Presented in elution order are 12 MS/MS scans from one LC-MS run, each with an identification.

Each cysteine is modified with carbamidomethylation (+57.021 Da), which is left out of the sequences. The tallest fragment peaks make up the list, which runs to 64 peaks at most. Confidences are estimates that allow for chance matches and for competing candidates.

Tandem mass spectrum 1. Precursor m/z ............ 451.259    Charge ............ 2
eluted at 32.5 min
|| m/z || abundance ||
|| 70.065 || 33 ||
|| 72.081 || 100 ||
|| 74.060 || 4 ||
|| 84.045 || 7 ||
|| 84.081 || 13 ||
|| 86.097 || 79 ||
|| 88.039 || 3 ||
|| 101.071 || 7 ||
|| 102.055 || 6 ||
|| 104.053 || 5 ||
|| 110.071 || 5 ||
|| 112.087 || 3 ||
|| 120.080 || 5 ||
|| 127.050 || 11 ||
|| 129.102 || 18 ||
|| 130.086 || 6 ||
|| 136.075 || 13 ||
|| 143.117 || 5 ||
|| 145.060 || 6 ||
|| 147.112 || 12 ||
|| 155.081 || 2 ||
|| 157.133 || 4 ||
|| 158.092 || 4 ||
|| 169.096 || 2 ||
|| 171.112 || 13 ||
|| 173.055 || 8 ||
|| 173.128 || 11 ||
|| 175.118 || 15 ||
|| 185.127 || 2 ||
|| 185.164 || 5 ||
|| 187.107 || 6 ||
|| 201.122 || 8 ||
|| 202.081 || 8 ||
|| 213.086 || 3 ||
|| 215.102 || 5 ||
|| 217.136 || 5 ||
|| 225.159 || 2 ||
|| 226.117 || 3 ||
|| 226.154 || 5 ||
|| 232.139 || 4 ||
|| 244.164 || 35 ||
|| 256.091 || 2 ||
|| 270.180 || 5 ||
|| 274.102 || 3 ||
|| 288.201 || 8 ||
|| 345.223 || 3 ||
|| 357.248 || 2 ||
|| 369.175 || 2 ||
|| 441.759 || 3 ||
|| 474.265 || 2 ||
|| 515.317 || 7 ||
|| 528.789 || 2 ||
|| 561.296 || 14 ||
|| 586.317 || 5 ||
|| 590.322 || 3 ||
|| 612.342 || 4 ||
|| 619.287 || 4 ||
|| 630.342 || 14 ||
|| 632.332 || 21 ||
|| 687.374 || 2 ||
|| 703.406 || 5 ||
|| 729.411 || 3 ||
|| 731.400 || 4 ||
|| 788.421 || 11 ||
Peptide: LGVASEVAR - 0.99
Matched peaks:
immonium V	72.081
immonium E-H2O	84.045
immonium L/I	86.097
immonium E	102.055
immonium R-NH3	112.087
a2	143.117
y1-NH3	158.092
b2	171.112
y1	175.118
b3	270.180
y3	345.223
y4	474.265
y5	561.296
y6	632.332
y7	731.400
y8	788.421
Likely co-fragmented peptide: GDVDASLPK (2+), giving y1 147.112, b2 173.055, y2 244.164, y3 357.248, y5 515.317, y6 630.342, y7 729.411

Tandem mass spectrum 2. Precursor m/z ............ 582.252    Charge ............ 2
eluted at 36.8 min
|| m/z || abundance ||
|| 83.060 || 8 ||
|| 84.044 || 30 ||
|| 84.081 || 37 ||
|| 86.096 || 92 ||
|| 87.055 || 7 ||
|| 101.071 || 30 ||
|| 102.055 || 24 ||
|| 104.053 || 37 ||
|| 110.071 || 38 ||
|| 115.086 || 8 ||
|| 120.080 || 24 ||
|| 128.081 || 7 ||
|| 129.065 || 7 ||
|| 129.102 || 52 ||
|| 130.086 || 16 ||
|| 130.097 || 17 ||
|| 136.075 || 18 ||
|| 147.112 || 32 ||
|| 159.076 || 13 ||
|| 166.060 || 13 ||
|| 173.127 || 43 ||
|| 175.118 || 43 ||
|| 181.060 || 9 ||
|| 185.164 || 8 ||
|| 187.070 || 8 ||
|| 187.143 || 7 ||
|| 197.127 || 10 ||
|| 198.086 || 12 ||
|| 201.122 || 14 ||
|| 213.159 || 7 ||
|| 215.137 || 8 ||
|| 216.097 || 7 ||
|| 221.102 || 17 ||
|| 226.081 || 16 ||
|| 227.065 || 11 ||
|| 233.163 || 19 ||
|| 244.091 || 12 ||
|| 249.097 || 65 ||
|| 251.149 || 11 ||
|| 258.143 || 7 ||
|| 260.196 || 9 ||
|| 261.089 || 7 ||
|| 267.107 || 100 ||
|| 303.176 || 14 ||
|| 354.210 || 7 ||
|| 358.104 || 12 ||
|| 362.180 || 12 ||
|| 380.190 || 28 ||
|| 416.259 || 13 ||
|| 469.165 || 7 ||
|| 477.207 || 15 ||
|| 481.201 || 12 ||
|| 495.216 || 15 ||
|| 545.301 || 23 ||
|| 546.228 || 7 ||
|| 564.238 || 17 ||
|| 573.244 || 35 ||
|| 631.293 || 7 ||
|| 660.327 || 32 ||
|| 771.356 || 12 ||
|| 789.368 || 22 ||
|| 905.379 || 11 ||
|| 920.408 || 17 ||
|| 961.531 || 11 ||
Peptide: QDMEDEIQR - 0.99
Matched peaks:
immonium E-H2O	84.044
immonium L/I	86.096
a1	101.071
immonium E	102.055
immonium M	104.053
y1	175.118
a2	216.097
b2-H2O	226.081
b2-NH3	227.065
b2	244.091
y2	303.176
b3-NH3	358.104
y3	416.259
y4	545.301
p-H2O(2+)	573.244
y5	660.327
y6-H2O	771.356
y6	789.368
y7	920.408

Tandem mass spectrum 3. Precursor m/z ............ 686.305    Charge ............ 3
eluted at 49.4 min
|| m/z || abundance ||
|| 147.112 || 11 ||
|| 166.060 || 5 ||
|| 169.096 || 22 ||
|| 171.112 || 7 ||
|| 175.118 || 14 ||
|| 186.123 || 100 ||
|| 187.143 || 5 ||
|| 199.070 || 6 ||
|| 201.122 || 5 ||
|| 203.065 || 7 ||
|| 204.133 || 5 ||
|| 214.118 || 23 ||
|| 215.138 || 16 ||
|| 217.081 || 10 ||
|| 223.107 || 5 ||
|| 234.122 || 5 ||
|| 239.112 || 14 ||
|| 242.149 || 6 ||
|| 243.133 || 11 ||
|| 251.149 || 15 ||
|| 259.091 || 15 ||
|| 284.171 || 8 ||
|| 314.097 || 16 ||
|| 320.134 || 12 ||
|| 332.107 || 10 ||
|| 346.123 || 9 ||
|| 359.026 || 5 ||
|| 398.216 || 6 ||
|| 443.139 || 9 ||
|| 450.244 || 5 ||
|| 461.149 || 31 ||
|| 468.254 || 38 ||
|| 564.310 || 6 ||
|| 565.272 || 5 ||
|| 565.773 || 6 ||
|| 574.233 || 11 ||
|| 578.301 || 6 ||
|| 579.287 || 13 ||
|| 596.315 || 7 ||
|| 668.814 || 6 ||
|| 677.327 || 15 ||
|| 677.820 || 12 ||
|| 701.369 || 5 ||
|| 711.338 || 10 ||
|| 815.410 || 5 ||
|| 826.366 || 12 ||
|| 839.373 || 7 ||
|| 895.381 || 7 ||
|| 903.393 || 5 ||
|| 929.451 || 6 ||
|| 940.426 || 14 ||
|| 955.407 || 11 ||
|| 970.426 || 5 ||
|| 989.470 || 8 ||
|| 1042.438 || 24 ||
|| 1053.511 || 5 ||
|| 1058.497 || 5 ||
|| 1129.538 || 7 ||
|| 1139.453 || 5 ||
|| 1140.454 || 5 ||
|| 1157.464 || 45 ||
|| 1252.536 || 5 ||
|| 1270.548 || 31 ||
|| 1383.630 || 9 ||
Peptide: NVDSEEILDSEDDQPSHK - 0.99
Matched peaks:
y1	147.112
a2	186.123
int(SE-H2O)	199.070
int(DS)	203.065
b2	214.118
int(EI-CO)	215.138
int(SE)	217.081
int(EI)	243.133
int(EE)	259.091
y2	284.171
int(DSE-H2O)	314.097
int(DSE)	332.107
int(SEE)	346.123
y4-H2O	450.244
int(DSEE)	461.149
y4	468.254
y5-H2O	578.301
y5-NH3	579.287
y5	596.315
y6	711.338
y7	826.366
y8	955.407
y9	1042.438
y10-H2O	1139.453
y10-H2O 13C	1140.454
y10	1157.464
y11-H2O	1252.536
y11	1270.548
y12	1383.630

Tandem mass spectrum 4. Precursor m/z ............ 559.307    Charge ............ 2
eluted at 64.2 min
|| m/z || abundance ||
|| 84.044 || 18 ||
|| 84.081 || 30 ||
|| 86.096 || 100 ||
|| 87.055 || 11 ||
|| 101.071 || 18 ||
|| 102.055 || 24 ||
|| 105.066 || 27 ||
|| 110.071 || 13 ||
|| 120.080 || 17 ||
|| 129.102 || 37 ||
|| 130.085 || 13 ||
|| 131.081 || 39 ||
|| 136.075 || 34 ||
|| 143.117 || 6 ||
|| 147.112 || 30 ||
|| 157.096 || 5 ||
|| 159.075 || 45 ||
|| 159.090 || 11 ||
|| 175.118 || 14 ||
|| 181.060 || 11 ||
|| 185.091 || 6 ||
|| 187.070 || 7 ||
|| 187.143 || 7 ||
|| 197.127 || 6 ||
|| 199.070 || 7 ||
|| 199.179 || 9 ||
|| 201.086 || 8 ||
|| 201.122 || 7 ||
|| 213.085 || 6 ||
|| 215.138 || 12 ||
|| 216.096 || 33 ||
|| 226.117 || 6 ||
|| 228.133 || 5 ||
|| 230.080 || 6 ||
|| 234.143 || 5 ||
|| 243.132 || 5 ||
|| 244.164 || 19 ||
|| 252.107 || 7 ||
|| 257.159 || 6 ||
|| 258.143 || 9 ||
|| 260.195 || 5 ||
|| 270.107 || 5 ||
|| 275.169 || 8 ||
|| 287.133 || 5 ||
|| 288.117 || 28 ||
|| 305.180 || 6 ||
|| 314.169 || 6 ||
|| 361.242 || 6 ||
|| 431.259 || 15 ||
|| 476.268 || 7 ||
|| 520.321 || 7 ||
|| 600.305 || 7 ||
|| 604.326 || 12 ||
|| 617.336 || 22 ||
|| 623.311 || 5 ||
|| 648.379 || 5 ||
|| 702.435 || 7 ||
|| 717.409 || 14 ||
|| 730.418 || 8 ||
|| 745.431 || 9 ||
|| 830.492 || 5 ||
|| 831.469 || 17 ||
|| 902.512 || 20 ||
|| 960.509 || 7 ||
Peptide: TGEILAEVASK - 0.98
Matched peaks:
immonium E-H2O	84.044
immonium K-NH3	84.081
immonium L/I	86.096
immonium E	102.055
y1-H2O	129.102
y1-NH3	130.085
a2	131.081
y1	147.112
b2	159.075
y2	234.143
y5-H2O(2+)	258.143
b3-H2O	270.107
b3	288.117
y3	305.180
int(LAE)	314.169
y6	604.326
y7	717.409
y8	830.492
Likely co-fragmented peptide: SAETLWGVQK (2+), giving y2 275.169, y4 431.259, y5 617.336, y6 730.418, y7 831.469, y8 960.509

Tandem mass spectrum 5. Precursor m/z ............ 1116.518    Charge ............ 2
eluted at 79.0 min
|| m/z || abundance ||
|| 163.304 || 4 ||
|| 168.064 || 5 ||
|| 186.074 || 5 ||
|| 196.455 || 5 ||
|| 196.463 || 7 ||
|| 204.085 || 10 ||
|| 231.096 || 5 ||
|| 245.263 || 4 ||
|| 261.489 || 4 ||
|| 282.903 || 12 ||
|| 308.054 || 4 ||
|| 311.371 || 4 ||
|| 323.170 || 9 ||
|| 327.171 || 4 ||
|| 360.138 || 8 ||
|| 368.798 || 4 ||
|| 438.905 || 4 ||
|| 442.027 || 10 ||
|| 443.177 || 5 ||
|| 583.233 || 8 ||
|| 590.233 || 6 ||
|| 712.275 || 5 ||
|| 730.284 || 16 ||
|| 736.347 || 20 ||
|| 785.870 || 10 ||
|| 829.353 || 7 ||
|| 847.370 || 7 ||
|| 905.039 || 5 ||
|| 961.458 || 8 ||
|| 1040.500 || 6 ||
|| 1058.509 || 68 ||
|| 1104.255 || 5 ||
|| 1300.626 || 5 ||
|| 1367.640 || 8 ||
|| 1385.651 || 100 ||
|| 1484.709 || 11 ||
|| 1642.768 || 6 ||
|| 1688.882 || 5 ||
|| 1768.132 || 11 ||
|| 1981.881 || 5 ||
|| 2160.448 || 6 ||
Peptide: ETTEESAVPTEPPQPSEFEK - 0.90
Matched peaks:
b2	231.096
int(PPQ)	323.170
int(TEE)	360.138
b4-H2O	443.177
b5	590.233
b7-H2O	730.284
y6	736.347
b8-H2O	829.353
b8	847.370
y8	961.458
y9-H2O	1040.500
y9	1058.509
y12-H2O	1367.640
y12	1385.651
y13	1484.709

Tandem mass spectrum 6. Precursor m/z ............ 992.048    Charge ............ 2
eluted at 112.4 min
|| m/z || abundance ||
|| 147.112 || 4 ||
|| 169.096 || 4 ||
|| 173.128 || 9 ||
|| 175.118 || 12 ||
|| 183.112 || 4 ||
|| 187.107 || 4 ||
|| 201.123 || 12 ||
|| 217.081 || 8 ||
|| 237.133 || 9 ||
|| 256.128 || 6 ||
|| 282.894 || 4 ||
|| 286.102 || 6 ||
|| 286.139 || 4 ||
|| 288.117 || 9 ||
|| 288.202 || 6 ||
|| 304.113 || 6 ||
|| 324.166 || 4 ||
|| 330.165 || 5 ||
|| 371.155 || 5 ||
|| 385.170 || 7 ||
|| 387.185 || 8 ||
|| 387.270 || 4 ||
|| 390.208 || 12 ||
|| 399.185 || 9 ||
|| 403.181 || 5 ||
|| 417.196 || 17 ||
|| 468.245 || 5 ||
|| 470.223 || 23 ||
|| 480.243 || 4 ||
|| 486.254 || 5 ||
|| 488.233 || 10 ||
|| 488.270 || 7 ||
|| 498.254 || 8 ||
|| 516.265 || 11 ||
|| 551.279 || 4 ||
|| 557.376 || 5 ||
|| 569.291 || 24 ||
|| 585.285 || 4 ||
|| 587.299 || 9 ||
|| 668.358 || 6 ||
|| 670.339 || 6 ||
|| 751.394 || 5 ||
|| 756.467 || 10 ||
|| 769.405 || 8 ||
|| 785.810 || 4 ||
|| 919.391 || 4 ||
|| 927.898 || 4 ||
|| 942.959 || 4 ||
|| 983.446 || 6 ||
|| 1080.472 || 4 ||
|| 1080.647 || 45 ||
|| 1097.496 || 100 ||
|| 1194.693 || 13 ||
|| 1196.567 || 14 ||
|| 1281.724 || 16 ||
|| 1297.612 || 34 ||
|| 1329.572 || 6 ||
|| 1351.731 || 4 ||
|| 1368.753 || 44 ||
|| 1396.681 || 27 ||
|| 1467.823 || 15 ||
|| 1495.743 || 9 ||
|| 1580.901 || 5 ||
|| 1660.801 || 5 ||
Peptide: VSSELVSSNPNLAQGLVLR - 0.99
Matched peaks:
b2-H2O	169.096
y1	175.118
b2	187.107
int(SE)	217.081
b3-H2O	256.128
int(SSE-H2O)	286.102
y2	288.202
int(SSE)	304.113
int(SEL)	330.165
b4-H2O	385.170
y3	387.270
b4	403.181
a5	488.270
b5-H2O	498.254
b5	516.265
y5	557.376
y7	756.467
y10	1080.647
y11	1194.693
y12	1281.724
y13-NH3	1351.731
y13	1368.753
y14	1467.823
y15	1580.901
Likely co-fragmented peptide: TVTDAVVTVPAYFNDSQR (2+), giving b2 201.123, y3 390.208, b4 417.196, b5 488.233, b6 587.299, y9 1097.496, y10 1196.567, y11 1297.612, y12 1396.681, y13 1495.743

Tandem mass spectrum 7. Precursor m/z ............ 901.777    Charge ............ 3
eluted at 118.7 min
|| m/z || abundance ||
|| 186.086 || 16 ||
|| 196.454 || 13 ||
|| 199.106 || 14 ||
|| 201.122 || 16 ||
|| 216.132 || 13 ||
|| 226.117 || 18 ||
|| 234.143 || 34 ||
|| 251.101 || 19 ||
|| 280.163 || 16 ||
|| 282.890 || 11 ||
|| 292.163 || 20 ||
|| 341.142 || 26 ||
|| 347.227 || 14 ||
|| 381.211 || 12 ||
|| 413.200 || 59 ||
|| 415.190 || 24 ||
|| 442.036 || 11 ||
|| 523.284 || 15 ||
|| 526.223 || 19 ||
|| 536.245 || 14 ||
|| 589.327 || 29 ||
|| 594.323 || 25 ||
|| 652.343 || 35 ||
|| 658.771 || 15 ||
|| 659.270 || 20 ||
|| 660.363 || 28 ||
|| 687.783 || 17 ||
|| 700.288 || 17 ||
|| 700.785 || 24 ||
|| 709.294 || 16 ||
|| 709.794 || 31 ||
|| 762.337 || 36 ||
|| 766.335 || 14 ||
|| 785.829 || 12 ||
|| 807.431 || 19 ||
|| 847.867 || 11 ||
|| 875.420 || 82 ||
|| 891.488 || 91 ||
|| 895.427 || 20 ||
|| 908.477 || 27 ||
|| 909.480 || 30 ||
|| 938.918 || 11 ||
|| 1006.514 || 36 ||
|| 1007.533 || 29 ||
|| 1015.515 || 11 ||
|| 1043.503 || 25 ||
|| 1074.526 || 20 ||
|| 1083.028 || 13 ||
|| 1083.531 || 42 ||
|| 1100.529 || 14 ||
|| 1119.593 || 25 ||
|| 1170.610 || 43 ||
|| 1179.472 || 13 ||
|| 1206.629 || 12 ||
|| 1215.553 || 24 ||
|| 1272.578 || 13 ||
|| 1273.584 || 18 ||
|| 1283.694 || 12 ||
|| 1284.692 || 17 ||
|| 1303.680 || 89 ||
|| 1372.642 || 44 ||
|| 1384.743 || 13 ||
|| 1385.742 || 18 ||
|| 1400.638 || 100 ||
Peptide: DYTRPELPAGDGQPSLDPTVAAAFSK - 0.99
Matched peaks:
int(GQ)	186.086
int(PT)	199.106
int(SL)	201.122
y2-H2O	216.132
int(QP)	226.117
y2	234.143
a2	251.101
int(PAGD)	341.142
y3	381.211
int(PSLD)	413.200
y5	523.284
int(PAGDGQ)	526.223
b4	536.245
y6	594.323
y13(2+)	652.343
b6	762.337
b7	875.420
y9	891.488
y10	1006.514
a9	1015.515
b9	1043.503
b10	1100.529
y11	1119.593
y12	1206.629
b11	1215.553
b12	1272.578
b12 13C	1273.584
y13	1303.680
a13	1372.642
b13	1400.638

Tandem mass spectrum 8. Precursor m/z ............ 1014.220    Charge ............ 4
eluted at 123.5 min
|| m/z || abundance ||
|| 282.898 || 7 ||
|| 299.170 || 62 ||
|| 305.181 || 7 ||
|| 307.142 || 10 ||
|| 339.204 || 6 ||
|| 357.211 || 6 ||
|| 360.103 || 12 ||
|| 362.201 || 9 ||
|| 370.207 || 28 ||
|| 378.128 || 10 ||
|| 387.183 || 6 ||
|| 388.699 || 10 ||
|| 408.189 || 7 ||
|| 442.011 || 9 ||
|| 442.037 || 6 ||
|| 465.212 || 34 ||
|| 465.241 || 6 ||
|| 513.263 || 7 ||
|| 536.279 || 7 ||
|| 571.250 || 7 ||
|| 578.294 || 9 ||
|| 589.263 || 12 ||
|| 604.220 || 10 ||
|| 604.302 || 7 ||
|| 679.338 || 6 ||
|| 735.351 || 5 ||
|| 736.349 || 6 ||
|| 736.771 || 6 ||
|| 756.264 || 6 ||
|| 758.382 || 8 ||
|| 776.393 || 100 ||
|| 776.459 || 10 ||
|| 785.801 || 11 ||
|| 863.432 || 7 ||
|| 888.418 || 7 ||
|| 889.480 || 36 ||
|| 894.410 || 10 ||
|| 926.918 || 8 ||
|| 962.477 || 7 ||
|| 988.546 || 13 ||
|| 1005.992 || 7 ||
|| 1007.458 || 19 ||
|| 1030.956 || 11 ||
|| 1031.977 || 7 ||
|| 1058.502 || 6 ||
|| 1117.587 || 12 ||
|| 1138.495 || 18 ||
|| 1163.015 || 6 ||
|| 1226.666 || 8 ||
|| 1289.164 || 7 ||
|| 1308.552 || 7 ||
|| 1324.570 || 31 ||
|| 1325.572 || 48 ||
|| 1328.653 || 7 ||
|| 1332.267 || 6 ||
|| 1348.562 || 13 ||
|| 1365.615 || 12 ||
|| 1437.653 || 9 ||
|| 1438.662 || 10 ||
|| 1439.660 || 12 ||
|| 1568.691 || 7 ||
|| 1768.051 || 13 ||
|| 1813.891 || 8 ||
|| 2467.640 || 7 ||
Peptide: ANIAPAPAQAPAHPTSTTPEFDDEFDDEEVLPTIGTCK picked at isotope +1 - 0.90
Matched peaks:
b3	299.170
y2	307.142
int(DDE)	360.103
b4	370.207
int(FDD)	378.128
y7(2+)	388.699
y3	408.189
y4	465.212
int(PAPAQ)	465.241
int(PAPAQA)	536.279
y5	578.294
int(PEFDD)	604.220
y6	679.338
y7-H2O	758.382
y7	776.393
y8	889.480
b20(2+)	962.477
y9	988.546
y10	1117.587
Likely co-fragmented peptide: LASDAMIWMNSAMNQQSK (2+), giving y3 362.201, b4 387.183, b6 589.263, y5 604.302, b8 888.418, y9 1007.458, y10 1138.495, y11 1324.570, y12 1437.653, y13 1568.691

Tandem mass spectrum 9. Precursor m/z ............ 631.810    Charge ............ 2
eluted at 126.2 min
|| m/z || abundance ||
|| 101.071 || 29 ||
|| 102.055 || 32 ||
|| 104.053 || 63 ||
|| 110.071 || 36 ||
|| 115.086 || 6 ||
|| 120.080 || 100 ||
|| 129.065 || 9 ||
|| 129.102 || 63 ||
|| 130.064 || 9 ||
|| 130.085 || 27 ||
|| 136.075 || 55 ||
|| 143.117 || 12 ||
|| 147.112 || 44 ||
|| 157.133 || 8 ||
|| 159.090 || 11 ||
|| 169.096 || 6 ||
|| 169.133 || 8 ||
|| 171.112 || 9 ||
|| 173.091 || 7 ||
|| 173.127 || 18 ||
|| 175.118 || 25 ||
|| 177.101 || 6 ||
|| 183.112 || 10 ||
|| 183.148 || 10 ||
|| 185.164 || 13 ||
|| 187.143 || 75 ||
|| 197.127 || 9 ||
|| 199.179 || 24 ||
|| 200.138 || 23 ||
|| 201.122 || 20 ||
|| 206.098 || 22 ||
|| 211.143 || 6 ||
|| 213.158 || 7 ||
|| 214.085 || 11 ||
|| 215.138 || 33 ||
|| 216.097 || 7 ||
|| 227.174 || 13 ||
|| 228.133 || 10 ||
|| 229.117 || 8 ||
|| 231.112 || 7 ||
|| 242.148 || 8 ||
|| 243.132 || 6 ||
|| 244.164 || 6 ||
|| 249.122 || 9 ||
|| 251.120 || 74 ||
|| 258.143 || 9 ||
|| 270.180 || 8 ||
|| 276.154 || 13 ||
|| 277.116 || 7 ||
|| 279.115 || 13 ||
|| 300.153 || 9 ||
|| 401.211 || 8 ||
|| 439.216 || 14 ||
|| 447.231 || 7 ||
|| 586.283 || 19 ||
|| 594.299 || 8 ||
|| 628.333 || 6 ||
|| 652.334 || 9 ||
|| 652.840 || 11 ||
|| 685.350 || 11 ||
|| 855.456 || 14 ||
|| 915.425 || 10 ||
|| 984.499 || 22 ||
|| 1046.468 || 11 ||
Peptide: MFEGLVFYEK - 0.99
Matched peaks:
immonium E	102.055
immonium M	104.053
immonium F	120.080
y1-H2O	129.102
y1-NH3	130.085
immonium Y	136.075
y1	147.112
a2	251.120
y2-H2O	258.143
int(GLV)	270.180
y2	276.154
b2	279.115
int(EGL)	300.153
y3	439.216
y4	586.283
y5	685.350
y7	855.456
y8	984.499

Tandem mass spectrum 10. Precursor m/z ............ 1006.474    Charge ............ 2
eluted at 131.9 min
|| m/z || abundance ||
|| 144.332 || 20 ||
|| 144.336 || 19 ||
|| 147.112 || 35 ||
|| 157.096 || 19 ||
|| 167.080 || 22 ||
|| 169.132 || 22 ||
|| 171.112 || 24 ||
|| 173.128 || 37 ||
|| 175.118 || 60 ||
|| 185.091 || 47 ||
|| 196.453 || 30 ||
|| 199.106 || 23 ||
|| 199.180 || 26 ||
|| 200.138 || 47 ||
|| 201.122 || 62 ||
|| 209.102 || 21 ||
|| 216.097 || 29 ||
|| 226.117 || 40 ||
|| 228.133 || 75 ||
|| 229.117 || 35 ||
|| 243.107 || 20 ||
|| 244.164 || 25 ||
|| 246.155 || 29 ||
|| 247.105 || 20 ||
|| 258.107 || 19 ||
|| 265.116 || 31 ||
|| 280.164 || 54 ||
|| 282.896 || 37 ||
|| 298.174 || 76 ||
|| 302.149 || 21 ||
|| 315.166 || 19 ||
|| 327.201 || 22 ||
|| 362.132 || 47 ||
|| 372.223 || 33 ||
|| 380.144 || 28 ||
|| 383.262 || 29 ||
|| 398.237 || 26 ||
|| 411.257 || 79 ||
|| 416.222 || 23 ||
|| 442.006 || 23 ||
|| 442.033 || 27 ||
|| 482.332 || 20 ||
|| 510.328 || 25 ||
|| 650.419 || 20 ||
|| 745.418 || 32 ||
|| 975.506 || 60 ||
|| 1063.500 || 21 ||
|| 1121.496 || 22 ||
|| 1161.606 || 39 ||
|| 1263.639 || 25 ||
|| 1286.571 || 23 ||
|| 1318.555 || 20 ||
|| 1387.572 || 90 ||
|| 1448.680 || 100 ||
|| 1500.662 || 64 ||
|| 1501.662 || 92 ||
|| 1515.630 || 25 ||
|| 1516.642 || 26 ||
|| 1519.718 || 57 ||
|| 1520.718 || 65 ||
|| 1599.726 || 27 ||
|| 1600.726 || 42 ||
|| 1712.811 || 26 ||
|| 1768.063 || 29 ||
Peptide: EYSLAGDDSVTEAVTDLAR - 0.90
Matched peaks:
y1	175.118
y2	246.155
a2	265.116
b3-H2O	362.132
b3	380.144
y7	745.418
y9	975.506
y11	1161.606
y14	1448.680
y15	1519.718
y15 13C	1520.718

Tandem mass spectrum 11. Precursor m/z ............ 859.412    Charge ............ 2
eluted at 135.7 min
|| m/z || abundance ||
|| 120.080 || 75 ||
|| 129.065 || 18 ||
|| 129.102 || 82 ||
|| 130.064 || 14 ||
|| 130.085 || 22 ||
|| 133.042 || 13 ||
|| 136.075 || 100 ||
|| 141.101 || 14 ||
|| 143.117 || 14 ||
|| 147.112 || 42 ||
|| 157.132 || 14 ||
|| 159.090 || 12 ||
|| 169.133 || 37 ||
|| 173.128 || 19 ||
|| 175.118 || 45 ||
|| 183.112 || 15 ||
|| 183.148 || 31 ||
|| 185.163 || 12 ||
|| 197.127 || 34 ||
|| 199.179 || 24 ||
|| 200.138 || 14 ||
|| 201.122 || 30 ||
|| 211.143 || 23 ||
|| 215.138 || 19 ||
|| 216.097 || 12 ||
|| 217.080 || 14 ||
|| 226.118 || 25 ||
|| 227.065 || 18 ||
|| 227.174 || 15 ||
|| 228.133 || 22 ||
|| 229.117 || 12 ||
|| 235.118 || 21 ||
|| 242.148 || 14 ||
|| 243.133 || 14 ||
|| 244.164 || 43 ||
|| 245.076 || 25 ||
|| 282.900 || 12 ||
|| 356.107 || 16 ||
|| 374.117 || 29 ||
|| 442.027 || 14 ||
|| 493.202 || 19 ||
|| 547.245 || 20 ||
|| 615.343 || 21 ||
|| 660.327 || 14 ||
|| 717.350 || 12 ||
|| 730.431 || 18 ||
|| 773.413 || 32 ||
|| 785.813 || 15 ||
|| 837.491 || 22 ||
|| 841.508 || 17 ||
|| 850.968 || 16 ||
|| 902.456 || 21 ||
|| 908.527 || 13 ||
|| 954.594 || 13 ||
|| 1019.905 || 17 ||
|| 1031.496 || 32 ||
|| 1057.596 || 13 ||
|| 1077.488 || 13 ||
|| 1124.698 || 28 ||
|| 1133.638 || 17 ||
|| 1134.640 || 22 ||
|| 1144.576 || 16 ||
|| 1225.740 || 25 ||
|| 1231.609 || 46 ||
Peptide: EDEISLEELIENER - 0.99
Matched peaks:
y1	175.118
a2	217.080
b2-H2O	227.065
b2	245.076
b3-H2O	356.107
b3	374.117
y4	547.245
y5	660.327
y6	773.413
y7	902.456
y8	1031.496
y9	1144.576
y10	1231.609

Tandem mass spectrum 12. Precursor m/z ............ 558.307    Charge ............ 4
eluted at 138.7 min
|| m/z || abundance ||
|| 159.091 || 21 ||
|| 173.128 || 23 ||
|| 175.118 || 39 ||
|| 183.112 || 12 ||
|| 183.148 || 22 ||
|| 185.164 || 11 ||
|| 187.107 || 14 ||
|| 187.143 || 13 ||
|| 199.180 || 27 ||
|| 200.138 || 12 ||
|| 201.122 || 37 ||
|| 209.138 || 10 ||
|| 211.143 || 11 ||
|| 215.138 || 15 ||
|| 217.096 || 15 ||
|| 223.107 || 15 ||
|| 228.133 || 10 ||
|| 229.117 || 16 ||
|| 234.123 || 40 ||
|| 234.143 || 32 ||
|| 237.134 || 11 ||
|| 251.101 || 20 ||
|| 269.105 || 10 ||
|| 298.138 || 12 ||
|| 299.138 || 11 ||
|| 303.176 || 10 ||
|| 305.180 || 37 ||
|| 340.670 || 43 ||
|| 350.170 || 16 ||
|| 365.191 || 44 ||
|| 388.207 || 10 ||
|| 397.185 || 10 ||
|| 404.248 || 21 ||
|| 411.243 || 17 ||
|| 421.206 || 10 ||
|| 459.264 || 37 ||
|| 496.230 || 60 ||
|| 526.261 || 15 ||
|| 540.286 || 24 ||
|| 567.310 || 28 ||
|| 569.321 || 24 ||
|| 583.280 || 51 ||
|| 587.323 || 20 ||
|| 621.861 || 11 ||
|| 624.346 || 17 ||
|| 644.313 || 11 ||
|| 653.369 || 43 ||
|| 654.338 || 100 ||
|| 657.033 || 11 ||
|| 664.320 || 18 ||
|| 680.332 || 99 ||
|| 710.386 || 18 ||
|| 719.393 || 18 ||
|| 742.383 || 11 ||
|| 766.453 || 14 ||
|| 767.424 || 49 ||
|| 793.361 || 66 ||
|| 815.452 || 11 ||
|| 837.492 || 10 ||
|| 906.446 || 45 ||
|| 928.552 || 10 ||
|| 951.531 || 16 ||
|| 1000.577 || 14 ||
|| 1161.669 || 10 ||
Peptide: KLDLFANVVHVNSLPGYSTR - 0.90; or NFVDSLHQKPINAIIEHVR - 0.05
More than one sequence is compatible with the scan.
Matched peaks (best match):
y1	175.118
y6(2+)	340.670
y7-H2O(2+)	388.207
y4	526.261
b10(2+)	569.321
y5	583.280
y6	680.332
b13-H2O(2+)	710.386
b13(2+)	719.393
b14-NH3(2+)	767.424
b15-H2O(2+)	815.452
b9	1000.577
Likely co-fragmented peptide: NLHMPAEIISYVASK (3+), giving b2 228.133, y2 234.143, y3 305.180, b3 365.191, y4 404.248, b4 496.230, y5 567.310, y6 654.338, b6 664.320, b7 793.361, b8 906.446

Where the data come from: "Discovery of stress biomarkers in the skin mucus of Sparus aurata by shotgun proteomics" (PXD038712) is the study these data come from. The origin of the sample is Sparus aurata. Recorded for this sample: material: skin mucus; treatment: hypoxia. Proteins were subjected to digestion with trypsin. Mass spectrometer: Q Exactive.